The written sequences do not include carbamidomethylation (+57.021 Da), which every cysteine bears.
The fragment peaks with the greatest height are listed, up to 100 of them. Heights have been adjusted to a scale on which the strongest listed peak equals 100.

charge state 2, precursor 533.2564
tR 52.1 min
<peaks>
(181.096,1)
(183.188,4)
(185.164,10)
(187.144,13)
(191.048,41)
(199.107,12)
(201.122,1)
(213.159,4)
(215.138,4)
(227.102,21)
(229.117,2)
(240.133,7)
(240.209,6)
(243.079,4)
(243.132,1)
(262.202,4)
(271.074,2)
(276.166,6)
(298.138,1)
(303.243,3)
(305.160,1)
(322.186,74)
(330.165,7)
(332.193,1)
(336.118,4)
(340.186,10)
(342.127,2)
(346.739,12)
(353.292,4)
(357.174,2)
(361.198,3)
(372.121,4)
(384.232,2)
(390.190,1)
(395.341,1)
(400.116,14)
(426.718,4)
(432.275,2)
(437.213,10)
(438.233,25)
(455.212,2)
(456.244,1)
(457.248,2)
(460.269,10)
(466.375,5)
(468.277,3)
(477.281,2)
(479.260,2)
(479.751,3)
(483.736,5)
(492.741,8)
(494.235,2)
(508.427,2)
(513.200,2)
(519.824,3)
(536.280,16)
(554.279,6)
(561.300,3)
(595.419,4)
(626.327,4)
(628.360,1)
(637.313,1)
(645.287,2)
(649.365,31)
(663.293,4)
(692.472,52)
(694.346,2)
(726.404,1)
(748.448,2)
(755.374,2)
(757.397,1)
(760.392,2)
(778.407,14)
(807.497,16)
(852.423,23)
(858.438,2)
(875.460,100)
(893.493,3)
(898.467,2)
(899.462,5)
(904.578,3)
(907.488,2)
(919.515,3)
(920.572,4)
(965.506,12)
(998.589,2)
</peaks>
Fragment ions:
* 185.164 = int LV-CO
* 191.048 = b1
* 199.107 = int PE-CO
* 213.159 = int LV
* 215.138 = int EL-CO
* 227.102 = int PE
* 243.132 = int EL
* 305.160 = y2-NH3
* 322.186 = y2
* 340.186 = int PEL
* 437.213 = y3
* 438.233 = y7(2+)
* 536.280 = y4
* 554.279 = int PELVD
* 649.365 = y5
* 760.392 = y6-H2O
* 778.407 = y6
* 858.438 = y7-NH3
* 875.460 = y7
Matches:
- [Carbamyl]-M[Oxidation]PELVDFR (confidence 99%)
Mods: carbamylation on the N-terminus and oxidation on M1
Formula: C46H72N12O15S
Calculated monoisotopic mass: 1064.4961 Da
Matched intensity: 54%
Backbone bonds with an ion: 6 of 7
From protein: Long-chain-fatty-acid--CoA ligase 1 (ACSL1, P33121)
Residues: 12-19
Measured neutral mass: 1064.498 Da
Order not fixed by the main ion series: F7-R8

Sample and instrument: The sample is from Homo sapiens. Sample details: strain: BT-474; material: cultured breast cancer cells; extract: full proteome, hydrophilic strong anion exchange fractionation; fraction: 12. Proteolysis was carried out with trypsin. Fragmentation was carried out by HCD.